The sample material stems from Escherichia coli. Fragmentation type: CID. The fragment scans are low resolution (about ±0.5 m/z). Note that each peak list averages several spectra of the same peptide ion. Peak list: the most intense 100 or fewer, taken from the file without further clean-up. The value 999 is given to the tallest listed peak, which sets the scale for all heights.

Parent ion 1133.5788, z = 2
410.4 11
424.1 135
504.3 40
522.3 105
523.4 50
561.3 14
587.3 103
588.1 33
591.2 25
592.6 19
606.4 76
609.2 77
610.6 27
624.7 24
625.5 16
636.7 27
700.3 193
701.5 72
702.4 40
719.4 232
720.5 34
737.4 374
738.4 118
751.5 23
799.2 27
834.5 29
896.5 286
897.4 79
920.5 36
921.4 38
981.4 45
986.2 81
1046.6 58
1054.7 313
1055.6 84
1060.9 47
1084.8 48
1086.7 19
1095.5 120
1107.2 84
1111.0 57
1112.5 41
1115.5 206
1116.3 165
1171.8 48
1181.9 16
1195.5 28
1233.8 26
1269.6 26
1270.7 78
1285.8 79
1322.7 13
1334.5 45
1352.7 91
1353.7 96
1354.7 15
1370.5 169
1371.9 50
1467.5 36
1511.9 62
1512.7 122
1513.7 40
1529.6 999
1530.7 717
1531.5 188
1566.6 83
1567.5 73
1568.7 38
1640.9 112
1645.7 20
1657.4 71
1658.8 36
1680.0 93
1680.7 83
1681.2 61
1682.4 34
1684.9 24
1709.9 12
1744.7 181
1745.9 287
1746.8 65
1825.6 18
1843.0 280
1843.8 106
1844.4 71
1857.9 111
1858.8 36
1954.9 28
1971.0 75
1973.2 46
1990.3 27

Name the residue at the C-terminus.
Lysine, K.

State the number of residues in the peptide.
Length: 20 residues.

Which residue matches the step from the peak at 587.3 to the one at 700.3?
Here the gap is 113.0, a match for leucine or isoleucine (L/I) with its residue mass of 113.1.

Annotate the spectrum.
424.1 y3 +YNK, 587.3 y4 +Y, 700.3 y5 +L, 799.2 y6 +V, 896.5 y7 +P, 1285.8 y11, 1529.6 y13 +PF, 1744.7 y15 +SQ, 1857.9 y16 +L, 1971.0 y17 +L, 986.2 y17++, 1054.7 y18++ +H, 522.3 b5, 609.2 b6 +S, 737.4 b7 +Q, 834.5 b8 +P, 981.4 b9 +F, 1095.5 b10 +N, 1269.6 b12 +SS, 1370.5 b13 +T, 1467.5 b14 +P, 1566.6 b15 +V, 1680.0 b16 +L, 1843.0 b17 +Y, 1512.7 y13-NH3, 1640.9 y14-NH3, 504.3 b5-H2O, 591.2 b6-H2O, 719.4 b7-H2O, 1352.7 b13-H2O, 1353.7 b13-NH3, 738.4 b7 isotope, 897.4 y7 isotope, 1354.7 b13-NH3 isotope, 1513.7 y13-NH3 isotope, 1530.7 y13 isotope, 1567.5 b15 isotope, 1843.8 b17 isotope, 1858.8 y16 isotope

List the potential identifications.
TGHLLSQPFNSSTPVLYYNK, probability 99%

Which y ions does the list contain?
y3, y4, y5, y6, y7, y11, y13, y15, y16, y17 and y18.